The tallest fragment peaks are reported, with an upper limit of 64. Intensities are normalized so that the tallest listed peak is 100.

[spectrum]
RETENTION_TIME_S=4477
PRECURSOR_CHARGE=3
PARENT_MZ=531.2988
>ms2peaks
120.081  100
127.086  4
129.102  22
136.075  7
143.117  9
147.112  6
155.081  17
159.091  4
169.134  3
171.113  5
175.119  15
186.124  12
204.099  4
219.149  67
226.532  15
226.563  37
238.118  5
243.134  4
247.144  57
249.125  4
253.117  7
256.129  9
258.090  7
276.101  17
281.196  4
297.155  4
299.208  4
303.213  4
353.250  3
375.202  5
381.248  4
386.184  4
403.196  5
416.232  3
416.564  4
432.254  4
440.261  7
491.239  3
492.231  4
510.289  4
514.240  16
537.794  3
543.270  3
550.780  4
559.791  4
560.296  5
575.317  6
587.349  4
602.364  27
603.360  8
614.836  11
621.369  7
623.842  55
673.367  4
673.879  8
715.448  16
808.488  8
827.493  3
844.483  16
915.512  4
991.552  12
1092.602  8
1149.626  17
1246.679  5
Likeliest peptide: VFVPGTFELGLERK - almost certain, 99%
Modified residues: none
Chemical formula: C75H118N18O20
Calculated mass: 1590.8770 Da
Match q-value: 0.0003
Protein: LysM peptidoglycan-binding domain-containing protein (CBS1_02480, A0ABX5QQW4)
Position in protein: 112-125
Species: Fervidobacterium changbaicum
Neutral mass: 1590.875 Da
Peptide ends: one end was not made by the enzyme
Peak annotations: {"120.081": "Imm-F", "127.086": "PG-CO internal", "129.102": "y1-H2O", "143.117": "LG-CO internal", "147.112": "y1", "155.081": "PG internal", "171.113": "LG internal", "219.149": "a2", "238.118": "PGT-H2O internal", "243.134": "EL internal", "247.144": "b2", "249.125": "TF internal", "256.129": "PGT internal", "303.213": "y2", "403.196": "PGTF internal", "416.232": "y11^3", "416.564": "y11^3 M+1", "432.254": "y3", "537.794": "y9-H2O^2", "575.317": "y10^2", "602.364": "y5", "614.836": "y11-H2O^2", "623.842": "y11^2", "673.367": "y12^2", "715.448": "y6", "844.483": "y7", "991.552": "y8", "1092.602": "y9", "1149.626": "y10", "1246.679": "y11"}

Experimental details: The sample material stems from Fervidobacterium changbaicum. Recorded for this sample: strain: CBS-1; genome: CP026721. Proteolysis: trypsin. Spectrometer: Orbitrap Exploris 480.